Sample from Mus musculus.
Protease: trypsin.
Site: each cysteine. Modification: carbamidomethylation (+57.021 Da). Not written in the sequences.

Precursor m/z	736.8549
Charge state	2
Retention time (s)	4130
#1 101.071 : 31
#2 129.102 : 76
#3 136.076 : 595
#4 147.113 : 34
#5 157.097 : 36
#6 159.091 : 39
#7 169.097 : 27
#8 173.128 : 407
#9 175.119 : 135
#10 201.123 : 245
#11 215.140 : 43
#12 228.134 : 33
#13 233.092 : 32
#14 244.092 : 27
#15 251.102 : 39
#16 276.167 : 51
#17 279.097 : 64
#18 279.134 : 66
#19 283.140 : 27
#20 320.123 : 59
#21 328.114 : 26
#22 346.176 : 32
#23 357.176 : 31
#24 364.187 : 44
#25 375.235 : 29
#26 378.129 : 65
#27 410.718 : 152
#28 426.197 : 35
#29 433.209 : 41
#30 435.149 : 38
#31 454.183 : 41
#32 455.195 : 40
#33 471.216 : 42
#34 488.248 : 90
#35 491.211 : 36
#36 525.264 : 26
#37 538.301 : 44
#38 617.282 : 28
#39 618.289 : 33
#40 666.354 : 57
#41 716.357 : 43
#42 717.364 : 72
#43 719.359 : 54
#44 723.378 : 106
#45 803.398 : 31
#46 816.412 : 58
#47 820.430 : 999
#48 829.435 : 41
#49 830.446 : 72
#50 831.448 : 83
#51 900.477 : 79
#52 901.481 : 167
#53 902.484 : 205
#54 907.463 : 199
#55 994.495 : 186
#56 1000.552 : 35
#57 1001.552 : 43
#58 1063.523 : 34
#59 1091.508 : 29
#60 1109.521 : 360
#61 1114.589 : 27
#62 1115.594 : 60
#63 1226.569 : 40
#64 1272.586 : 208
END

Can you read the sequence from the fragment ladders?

The neutral mass calculated from the precursor m/z 736.8549 and charge 2+ is 1471.695 Da.

Series: y; read from: C-terminus; start: water plus a proton (19.018):
y1 175.119: +156.101 = R
y2 276.167: +101.048 = T
y3 375.235: +99.068 = V
y4 538.301: +163.066 = Y
y 666.354: +128.053 = tentatively Q, or A + G, order unknown
y 723.378: +57.024 = G
y 820.430: +97.052 = P
y 907.463: +87.033 = S
y 994.495: +87.032 = S
y 1109.521: +115.026 = tentatively D
y 1272.586: +163.065 = Y
MH+ - last y ion: 200.12 = tentatively L/I + S, or T + V, order unknown

From the N-terminus, the b series, with one proton (1.007) as its origin:
b2 201.123: +200.116 = tentatively L/I + S, or T + V, order unknown
b3 364.187: +163.064 = Y

Sequence with mass gaps: <200.116>Y<115.026>SSPG<128.053>YVTR.

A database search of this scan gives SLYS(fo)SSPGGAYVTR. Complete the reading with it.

The gap of 200.116 is SL, calculated 200.116.
The gap of 115.026 is S(fo), calculated 115.027.
The gap of 128.053 is GA, calculated 128.059.
The whole peptide comes to 1471.694 Da, against 1471.695 measured.

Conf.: 85%
Runners-up: SLYSS(fo)SPGGAYVTR: 5%
What each peak is (top candidate):
immonium Y 136.076
a(2) 173.128
y(1) 175.119
b(2) 201.123
internal YS(fo)-28 251.102
y(2) 276.167
internal YS(fo) 279.097
internal PGGA 283.140
b(3)-18 346.176
b(3) 364.187
y(3) 375.235
y(8)^2 410.718
y(4) 538.301
y(6) 666.354
y(7) 723.378
y(8)-17 803.398
y(8) 820.430
y(9) 907.463
y(10) 994.495
y(11)-18 1091.508
y(11) 1109.521
y(12) 1272.586